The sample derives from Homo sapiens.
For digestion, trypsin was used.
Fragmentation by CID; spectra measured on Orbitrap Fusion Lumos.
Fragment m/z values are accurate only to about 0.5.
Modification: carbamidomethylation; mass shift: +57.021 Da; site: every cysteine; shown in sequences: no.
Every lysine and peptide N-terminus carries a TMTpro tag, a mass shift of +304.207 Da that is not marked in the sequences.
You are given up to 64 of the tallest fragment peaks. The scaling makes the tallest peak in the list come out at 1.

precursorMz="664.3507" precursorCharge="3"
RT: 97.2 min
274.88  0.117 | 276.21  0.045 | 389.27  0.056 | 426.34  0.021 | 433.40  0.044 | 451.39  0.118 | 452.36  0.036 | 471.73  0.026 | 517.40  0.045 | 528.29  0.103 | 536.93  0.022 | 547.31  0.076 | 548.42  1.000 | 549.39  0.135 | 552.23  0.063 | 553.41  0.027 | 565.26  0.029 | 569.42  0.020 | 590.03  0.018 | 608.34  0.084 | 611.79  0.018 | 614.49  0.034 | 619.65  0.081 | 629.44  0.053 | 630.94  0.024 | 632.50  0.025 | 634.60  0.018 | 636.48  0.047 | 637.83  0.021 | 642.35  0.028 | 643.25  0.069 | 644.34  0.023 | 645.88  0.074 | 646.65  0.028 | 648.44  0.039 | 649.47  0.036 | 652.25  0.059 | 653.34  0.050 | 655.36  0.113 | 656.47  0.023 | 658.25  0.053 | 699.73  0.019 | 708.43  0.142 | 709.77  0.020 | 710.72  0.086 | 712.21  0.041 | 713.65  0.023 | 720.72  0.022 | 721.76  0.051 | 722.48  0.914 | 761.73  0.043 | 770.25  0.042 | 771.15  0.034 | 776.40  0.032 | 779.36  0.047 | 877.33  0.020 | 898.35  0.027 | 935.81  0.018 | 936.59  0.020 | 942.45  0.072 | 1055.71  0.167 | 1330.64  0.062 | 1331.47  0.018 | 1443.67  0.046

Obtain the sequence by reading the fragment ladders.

A neutral mass of 1990.030 Da follows from the precursor at m/z 664.3507 with charge 3+.

y series | from C-terminus | start H2O + H+ (19.018):
y1 451.39: +432.37 = K(+304.21)
y2 548.42: +97.03 = P
y4 776.40: +227.98 = maybe D + L/I, or E + V, or M + P, or N + N; order not shown
y5 936.59: +160.19 = C(+57.02)
Difference between MH+ and the last y ion: 1054.45 = a gap, left open

b ions, from the N-terminus, starting at a proton (1.007):
b? 779.36: +778.35 = a gap, left open
b? 942.45: +163.09 = Y
b? 1055.71: +113.26 = L/I
b? 1330.64: +274.93 = maybe C(+57.02) + D, or F + Q, or M(+15.99) + Q; order not shown
b? 1443.67: +113.03 = L/I
Mass difference, last b ion to MH+ minus H2O: 529.36 = maybe K(+304.21) + P; order not shown

Joining the ladders at b 1330.64 and y 776.40: 115.00 = D

Sequence with mass gaps: [778.35]YLCDLPK. L is written for L/I.

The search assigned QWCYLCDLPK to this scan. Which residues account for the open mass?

- (tmtpro)-QWC(cam): calculated 778.376, observed 778.35
The whole peptide comes to 1990.030 Da, against 1990.030 measured.

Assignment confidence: 99%
Peak labels:
274.88: y2++
451.39: y1
452.36: y1 13C
528.29: b5++
548.42: y2
549.39: y2 13C
608.34: b6++
722.48: b8++
776.40: y4
779.36: b3
936.59: y5
942.45: b4
1055.71: b5
1330.64: b7
1331.47: b7 13C
1443.67: b8